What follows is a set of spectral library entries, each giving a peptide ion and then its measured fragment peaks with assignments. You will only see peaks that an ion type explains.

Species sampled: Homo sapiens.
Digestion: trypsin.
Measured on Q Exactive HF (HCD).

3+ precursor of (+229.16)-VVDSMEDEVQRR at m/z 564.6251
112.087 221 R-17 immonium
158.092 150 y1-17
175.119 999 y1
227.066 110 internal-ED-18
230.170 945 cleaved tag
245.077 172 internal-ED
279.677 235 y4(2+)
301.244 260 a1
314.193 111 y2-17
329.239 397 b1
344.198 480 y5(2+)
401.712 143 y6(2+)
428.307 234 b2
442.252 295 y3-17
541.321 197 y4-17
543.334 933 b3
575.270 350 y9(2+)
612.356 206 b4-18
630.366 713 b4
670.363 187 y5-17
733.411 118 a5
761.406 185 b5
785.390 187 y6-17
914.433 154 y7-17
1005.476 205 b7
Estimated confidence: 99%

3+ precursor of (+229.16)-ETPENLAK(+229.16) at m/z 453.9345
199.108 82 internal-TP
227.102 90 internal-PE
230.170 545 cleaved tag
331.217 126 a1
341.145 49 internal-PEN
359.212 436 b1
376.275 917 y1
432.265 160 a2
442.249 165 b2-18
447.313 891 y2
460.260 999 b2
560.397 96 y3
658.361 177 a4
674.439 48 y4
686.355 394 b4
772.403 109 a5
800.398 298 b5
Estimated confidence: 99%

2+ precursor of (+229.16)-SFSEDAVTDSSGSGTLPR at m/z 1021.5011
175.119 130 y1
230.170 999 cleaved tag
255.145 221 y2-17
272.171 121 y2
289.207 68 a1
317.202 194 b1
436.275 91 a2
464.270 74 b2
551.302 73 b3
795.372 371 b5
861.443 324 y9
866.409 129 b6
965.479 128 b7
1181.552 113 b9
1247.624 107 y13
Estimated confidence: 99%

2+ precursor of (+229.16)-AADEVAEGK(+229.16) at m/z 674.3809
230.170 999 cleaved tag
273.212 212 a1
301.207 291 b1
344.250 52 a2
372.244 147 b2
376.275 164 y1
433.297 420 y2
487.271 688 b3
562.339 176 y3
588.319 104 a4
616.314 481 b4
633.377 249 y4
687.387 113 a5
715.382 264 b5
732.444 127 y5
786.418 175 b6
843.477 50 y6-18
861.488 164 y6
887.463 37 a7
915.462 151 b7
972.482 45 b8
976.514 69 y7
1047.549 75 y8
Estimated confidence: 99%

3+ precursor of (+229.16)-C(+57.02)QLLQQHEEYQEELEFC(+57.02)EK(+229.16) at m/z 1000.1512
110.072 819 H immonium
136.076 254 Y immonium
230.170 999 cleaved tag
249.098 130 internal-HE-18
267.108 124 internal-HE
376.275 387 y1
390.201 102 b1
505.318 189 y2
518.259 313 b2
569.305 165 b7(2+)
603.349 133 a3
631.344 433 b3
633.826 227 b8(2+)
665.348 242 y3
698.348 255 b9(2+)
716.433 102 a4
744.427 480 b4
812.417 274 y4
872.485 448 b5
941.460 172 y5
1054.542 160 y6
Estimated confidence: 99%